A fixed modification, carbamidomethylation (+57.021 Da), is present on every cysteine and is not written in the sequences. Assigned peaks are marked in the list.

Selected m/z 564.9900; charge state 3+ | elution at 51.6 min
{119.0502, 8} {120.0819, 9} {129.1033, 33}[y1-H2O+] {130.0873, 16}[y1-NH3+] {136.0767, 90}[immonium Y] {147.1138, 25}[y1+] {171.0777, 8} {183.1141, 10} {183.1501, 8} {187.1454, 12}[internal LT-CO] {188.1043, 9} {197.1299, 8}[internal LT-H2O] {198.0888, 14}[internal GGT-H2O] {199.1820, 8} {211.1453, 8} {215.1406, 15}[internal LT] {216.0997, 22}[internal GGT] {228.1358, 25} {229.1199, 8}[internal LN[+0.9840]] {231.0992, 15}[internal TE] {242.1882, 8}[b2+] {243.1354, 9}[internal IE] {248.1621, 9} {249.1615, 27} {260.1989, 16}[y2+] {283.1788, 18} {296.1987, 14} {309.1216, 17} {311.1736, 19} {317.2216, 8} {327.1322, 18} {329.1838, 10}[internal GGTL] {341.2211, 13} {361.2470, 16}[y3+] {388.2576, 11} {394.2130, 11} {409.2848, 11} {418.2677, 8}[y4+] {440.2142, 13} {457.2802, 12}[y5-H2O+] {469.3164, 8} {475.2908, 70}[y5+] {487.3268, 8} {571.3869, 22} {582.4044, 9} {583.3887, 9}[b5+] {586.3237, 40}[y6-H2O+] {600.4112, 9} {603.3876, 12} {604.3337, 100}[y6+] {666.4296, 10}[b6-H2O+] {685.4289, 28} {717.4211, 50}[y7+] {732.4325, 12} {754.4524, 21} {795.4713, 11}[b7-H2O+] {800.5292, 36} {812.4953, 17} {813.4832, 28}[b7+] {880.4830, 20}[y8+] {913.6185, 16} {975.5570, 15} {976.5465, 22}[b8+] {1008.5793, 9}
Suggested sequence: KLN[+0.9840]LLTEYIEGGTLK
How sure: 80%
Also possible: KLNLLTEYIEGGTLK isolated at M+1 (confidence 20%)
The 1 Da shift has two readings: isotope or deamidation.
Protein match: LIM domain kinase 2 (LIMK2, P53671); Residues: 400-414

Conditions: The sample derives from Homo sapiens. Cleaved with trypsin. These are HCD spectra.